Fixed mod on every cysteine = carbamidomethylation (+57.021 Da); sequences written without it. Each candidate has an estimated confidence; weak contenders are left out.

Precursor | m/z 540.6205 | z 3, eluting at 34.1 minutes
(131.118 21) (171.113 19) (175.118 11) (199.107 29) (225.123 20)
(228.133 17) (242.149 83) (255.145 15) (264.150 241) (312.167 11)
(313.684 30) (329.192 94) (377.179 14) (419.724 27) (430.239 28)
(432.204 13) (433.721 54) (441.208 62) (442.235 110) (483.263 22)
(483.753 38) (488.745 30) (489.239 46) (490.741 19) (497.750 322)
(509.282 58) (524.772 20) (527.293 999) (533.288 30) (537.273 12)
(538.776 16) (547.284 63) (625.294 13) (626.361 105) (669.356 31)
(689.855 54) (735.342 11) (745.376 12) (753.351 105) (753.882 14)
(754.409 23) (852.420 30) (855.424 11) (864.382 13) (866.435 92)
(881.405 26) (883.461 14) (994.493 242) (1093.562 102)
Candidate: LQASHSELQVPTPGR, probability 99%
Mods: none; Mass error: -1.9 ppm; Taxon: Homo sapiens; Measured neutral mass: 1618.840 Da
Peak labels:
- y5, 527.293
- b9^2, 497.750
- b9, 994.493
- y5^2, 264.150
- y6, 626.361
- b7, 753.351
- b10, 1093.562
- y3, 329.192
- b8, 866.435
- b2, 242.149
- b10^2, 547.284
- y5-18, 509.282
- y13^2, 689.855
- b8^2, 433.721
- b9-17^2, 489.239
- y10-18^2, 533.288
- b9-18^2, 488.745
- y6^2, 313.684
- int(PT), 199.107
- y4, 430.239
- b2-17, 225.123
- int(PT-28), 171.113
- int(QV), 228.133
- b10-17^2, 538.776
- y5-18^2, 255.145
- y14^2, 753.882
- b7^2, 377.179
- y14-17^2, 745.376
- b5, 537.273
- y1, 175.118
- y3-17, 312.167
- b7-18, 735.342

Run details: Species of origin: Homo sapiens. Note that fragmentation was by HCD.